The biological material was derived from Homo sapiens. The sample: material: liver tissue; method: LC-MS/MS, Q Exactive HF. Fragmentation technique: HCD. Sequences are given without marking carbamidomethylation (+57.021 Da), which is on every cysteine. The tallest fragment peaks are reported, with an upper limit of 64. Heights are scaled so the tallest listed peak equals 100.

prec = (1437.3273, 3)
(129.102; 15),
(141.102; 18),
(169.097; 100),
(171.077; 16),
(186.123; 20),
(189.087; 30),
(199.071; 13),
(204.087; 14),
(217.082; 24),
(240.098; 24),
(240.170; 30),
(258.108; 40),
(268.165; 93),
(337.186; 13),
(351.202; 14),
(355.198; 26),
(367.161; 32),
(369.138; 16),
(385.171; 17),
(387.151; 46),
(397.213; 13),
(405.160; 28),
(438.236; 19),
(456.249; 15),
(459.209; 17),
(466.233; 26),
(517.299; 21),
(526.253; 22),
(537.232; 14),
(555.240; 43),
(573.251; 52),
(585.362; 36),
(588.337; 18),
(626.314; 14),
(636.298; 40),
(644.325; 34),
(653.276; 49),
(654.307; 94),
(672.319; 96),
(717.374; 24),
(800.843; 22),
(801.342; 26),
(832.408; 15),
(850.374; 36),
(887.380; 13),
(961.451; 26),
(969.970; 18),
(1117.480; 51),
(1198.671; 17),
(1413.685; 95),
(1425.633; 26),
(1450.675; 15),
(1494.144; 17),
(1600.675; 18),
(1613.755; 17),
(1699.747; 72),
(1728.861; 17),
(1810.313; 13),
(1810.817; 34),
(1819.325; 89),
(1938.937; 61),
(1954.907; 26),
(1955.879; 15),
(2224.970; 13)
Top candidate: STSEPAVPPEEAEPHTEPEEQVPVEAEPQNIEDEAKEQI isolated at M+1
Chance of being right: 85%
Chemical formula: C183H282N46O74; Calculated mass: 4307.9717 Da; Intensity explained: 61%; Backbone bonds with an ion: 12 of 38; From protein: Aspartyl/asparaginyl beta-hydroxylase (ASPH, Q12797); Location: 113-151; Taxon: Homo sapiens; Observed mass: 4308.960 Da (M+1 peak)
Annotation:
m/z 517.299: y4
m/z 588.337: y5 +A
m/z 717.374: y6 +E
m/z 832.408: y7 +D
m/z 961.451: y8 +E
m/z 1413.685: y12
m/z 1613.755: y14 +AE
m/z 1938.937: y17 +PVE
m/z 969.970: y17(2+)
m/z 1819.325: y32(2+)
m/z 189.087: b2 +ST
m/z 405.160: b4 +SE
m/z 573.251: b6 +PA
m/z 672.319: b7 +V
m/z 1810.313: y32-18(2+)
m/z 1810.817: y32-17(2+)
m/z 171.077: b2-18
m/z 258.108: b3-18
m/z 387.151: b4-18
m/z 555.240: b6-18
m/z 654.307: b7-18
m/z 644.325: a7
m/z 141.102: internal-PA-28
m/z 169.097: internal-PA
m/z 199.071: internal-SE-18
m/z 217.082: internal-SE
m/z 268.165: internal-PAV
m/z 385.171: internal-SEPA
m/z 526.253: internal-PVEAE
m/z 653.276: internal-PPEEAE